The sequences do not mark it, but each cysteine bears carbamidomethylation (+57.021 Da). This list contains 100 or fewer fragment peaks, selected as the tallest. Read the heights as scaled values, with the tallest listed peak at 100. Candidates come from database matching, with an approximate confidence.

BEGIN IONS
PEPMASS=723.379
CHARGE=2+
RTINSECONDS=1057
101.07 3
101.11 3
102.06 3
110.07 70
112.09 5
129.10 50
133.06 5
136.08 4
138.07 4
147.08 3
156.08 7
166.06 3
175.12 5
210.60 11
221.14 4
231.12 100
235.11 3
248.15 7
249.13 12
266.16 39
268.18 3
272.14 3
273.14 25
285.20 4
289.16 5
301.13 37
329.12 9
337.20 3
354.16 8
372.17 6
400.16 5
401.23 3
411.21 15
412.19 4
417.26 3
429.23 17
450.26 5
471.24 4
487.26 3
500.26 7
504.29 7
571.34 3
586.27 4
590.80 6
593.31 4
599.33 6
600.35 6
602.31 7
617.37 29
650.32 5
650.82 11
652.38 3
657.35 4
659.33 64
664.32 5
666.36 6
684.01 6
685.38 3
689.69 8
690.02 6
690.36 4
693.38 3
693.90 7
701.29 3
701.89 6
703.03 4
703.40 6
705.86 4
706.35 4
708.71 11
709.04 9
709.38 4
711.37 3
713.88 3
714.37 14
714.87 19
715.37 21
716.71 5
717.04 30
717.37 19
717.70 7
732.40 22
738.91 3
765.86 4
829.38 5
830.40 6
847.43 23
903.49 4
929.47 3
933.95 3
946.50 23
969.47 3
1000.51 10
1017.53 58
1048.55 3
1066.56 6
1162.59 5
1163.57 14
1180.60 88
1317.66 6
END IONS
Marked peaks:
y1 +N 133.06
y2 +R 289.16
y3 +K 417.26
y4 +S 504.29
y5 +I 617.37
y6 +D 732.40
y7 +D 847.43
y8 +V 946.50
y9 +A 1017.53
y10 +Y 1180.60
y10^2 590.80
y11 +H 1317.66
y11^2 659.33
b2 +KH 266.16
b3 +Y 429.23
b4 +A 500.26
b5 +V 599.33
b7 +DD 829.38
b11^2 657.35
y2-NH3 272.14
y4-NH3 487.26
y5-NH3 600.35
y6-NH3 715.37
y7-NH3 830.40
y8-NH3 929.47
y9-NH3 1000.51
y10-H2O 1162.59
y10-NH3 1163.57
y11-H2O^2 650.32
y11-NH3^2 650.82
b2-H2O 248.15
b2-NH3 249.13
b3-H2O 411.21
b3-NH3 412.19
a1 101.11
a3 401.23
a5 571.34
p-NH3^2 714.87
YA internal 235.11
HY-CO internal 273.14
KR internal 285.20
HY internal 301.13
HYA internal 372.17
HYAV internal 471.24
immonium H 110.07
immonium R-NH3 112.09
immonium Y 136.08
Top candidate: KHYAVDDISKRN, probability 0.99
Modifications: none; Explained intensity: 62%; Cleavages seen: 11 of 11; Measured neutral mass: 1444.743 Da

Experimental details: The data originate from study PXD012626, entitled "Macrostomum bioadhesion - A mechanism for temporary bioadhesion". This sample is of Macrostomum lignano origin. Sample details: strain: DV1; material: tail tissue; extract: deglycosylated. Proteins were subjected to digestion with Lys-N. MS2 spectra: HCD, acquired on Q Exactive.